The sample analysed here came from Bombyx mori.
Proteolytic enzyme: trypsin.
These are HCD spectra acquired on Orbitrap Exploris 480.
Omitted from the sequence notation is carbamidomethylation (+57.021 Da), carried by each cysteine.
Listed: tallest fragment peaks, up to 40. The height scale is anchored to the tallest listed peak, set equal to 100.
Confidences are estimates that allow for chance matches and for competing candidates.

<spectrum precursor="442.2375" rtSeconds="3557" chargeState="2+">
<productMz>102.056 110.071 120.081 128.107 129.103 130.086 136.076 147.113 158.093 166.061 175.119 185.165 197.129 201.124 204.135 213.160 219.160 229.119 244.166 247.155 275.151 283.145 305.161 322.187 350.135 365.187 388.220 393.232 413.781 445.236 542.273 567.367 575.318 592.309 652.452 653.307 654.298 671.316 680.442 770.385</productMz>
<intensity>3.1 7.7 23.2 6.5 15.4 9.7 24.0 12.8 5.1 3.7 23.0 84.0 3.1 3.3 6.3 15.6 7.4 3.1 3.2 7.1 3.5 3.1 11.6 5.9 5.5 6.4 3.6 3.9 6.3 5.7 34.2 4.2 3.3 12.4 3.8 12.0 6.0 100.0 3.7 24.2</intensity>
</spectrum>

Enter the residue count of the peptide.
Residues: 7.

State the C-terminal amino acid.
R, that is, arginine.

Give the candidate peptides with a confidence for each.
LVEGYFR [almost certain]

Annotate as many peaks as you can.
671.316: y5 | 185.165: a2 | 542.273: y4 | 770.385: y6 | 136.076: imm(Y) | 120.081: imm(F) | 175.119: y1 | 213.160: b2 | 653.307: y5-H2O | 305.161: y2-NH3 | 322.187: y2 | 350.135: int(EGY) | 158.093: y1-NH3 | 201.124: int(VE-CO) | 229.119: int(VE) | 102.056: imm(E)